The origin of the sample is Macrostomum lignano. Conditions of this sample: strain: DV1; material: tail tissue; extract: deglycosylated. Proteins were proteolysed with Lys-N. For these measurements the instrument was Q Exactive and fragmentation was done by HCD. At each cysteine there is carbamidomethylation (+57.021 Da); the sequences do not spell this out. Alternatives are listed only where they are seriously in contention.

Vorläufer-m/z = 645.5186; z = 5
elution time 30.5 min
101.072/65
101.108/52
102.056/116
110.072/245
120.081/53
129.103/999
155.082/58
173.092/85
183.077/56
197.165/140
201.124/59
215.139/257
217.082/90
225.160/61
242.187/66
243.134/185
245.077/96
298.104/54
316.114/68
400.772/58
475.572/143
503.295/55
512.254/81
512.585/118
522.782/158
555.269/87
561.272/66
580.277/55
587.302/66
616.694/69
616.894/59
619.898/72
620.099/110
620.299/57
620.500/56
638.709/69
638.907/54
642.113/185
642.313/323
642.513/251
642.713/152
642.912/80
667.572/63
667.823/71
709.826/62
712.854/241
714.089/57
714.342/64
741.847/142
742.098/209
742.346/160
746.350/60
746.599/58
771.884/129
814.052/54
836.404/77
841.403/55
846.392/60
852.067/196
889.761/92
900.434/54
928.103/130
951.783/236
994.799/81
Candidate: KLEADINAMRGDLDEQHNEARNAEERAK
Conf.: 0.90
Lower-ranked matches: none
Modifications: none | Chemical formula: C130H215N45O49S | Theoretical neutral mass: 3222.5436 Da | Precursor mass error: +4.0 ppm | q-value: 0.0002 | Order not fixed by the main ion series: A8-D14, H17-N18, A20-E24, E25-K28
Labelled peaks: 101.072 is immonium Q; 101.108 is a1; 102.056 is immonium E; 110.072 is immonium H; 129.103 is y1-H2O; 201.124 is y2-NH3; 225.160 is b2-NH3; 242.187 is b2; 298.104 is internal EAD-H2O; 316.114 is internal EAD; 475.572 is y12³⁺; 503.295 is y4; 522.782 is y9²⁺; 561.272 is y14³⁺; 587.302 is y10²⁺; 619.898 is y27⁵⁺; 620.099 is y27⁵⁺ 13C; 620.299 is y27⁵⁺ 13C2; 620.500 is y27⁵⁺ 13C3; 642.113 is p-NH3⁵⁺; 642.313 is p-NH3⁵⁺ 13C; 642.513 is p-NH3⁵⁺ 13C2; 642.713 is p-NH3⁵⁺ 13C3; 712.854 is y12²⁺; 771.884 is b14²⁺; 814.052 is y21³⁺; 836.404 is b15²⁺; 841.403 is y14²⁺; 852.067 is y22³⁺; 889.761 is y23³⁺; 900.434 is b16²⁺; 928.103 is y24³⁺; 951.783 is y25³⁺; 994.799 is y26³⁺